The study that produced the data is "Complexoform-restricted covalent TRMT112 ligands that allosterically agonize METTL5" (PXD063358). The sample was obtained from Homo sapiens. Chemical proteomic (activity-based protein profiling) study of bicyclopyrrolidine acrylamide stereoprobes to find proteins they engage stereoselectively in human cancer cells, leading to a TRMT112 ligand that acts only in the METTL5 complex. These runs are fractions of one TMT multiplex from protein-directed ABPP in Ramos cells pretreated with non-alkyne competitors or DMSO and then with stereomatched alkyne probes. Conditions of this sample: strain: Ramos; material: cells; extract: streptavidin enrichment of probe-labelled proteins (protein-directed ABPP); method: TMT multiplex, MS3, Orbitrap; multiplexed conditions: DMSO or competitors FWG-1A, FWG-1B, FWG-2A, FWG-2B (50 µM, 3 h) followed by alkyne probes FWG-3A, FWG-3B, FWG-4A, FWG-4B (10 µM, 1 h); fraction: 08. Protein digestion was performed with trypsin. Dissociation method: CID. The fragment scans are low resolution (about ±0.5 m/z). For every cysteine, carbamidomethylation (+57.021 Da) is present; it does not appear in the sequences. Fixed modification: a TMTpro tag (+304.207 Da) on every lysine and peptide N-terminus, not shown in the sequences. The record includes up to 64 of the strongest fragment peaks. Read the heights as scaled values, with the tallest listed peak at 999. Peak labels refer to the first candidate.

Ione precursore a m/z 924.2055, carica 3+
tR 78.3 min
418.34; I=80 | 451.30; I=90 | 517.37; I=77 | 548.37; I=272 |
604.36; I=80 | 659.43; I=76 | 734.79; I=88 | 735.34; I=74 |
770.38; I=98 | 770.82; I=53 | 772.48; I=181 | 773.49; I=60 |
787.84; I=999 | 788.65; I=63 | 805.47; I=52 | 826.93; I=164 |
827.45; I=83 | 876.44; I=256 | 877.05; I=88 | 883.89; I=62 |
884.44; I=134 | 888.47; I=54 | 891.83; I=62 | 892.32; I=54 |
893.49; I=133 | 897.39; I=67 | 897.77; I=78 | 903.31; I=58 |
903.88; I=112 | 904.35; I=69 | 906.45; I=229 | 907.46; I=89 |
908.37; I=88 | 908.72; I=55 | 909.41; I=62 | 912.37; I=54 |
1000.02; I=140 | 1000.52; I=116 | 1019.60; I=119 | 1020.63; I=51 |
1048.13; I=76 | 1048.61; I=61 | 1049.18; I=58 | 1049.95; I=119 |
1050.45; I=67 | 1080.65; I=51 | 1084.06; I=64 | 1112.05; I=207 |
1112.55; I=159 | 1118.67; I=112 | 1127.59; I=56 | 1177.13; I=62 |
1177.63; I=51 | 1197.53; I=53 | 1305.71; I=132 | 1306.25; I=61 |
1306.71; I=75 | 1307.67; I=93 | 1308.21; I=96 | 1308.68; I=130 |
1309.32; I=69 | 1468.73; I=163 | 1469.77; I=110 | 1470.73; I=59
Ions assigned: 418.34 = b1 | 451.30 = y1 | 517.37 = b2 | 548.37 = y2 | 604.36 = b3 | 659.43 = y3-NH3 | 770.38 = b13++ | 772.48 = b5 | 773.49 = b5 isotope | 805.47 = y4 | 826.93 = b14++ | 876.44 = b15++ | 888.47 = y5-H2O | 906.45 = y5 | 907.46 = y5 isotope | 1000.02 = y16++ | 1019.60 = y6 | 1020.63 = y6 isotope | 1048.13 = b18++ | 1080.65 = b9 | 1084.06 = y18++ | 1112.05 = b19++ | 1118.67 = y7 | 1127.59 = y19++ | 1177.13 = y20++ | 1177.63 = b10 | 1305.71 = b11
Rank 1: LVSPAPGPGPQPHLVITEQPK (near certain, 99%)
PTMs: only the fixed ones; Formula: C115[13C]14H210N28[15N]4O34; Mass error: -3.3 ppm; Explained intensity: 43%; Bonds covered: 15 of 20; Protein match: Transcription factor RelB (RELB, Q01201); Protein positions: 114-134; Organism: Homo sapiens; Order taken from the database: P4-A5, P6-G9, P12-H13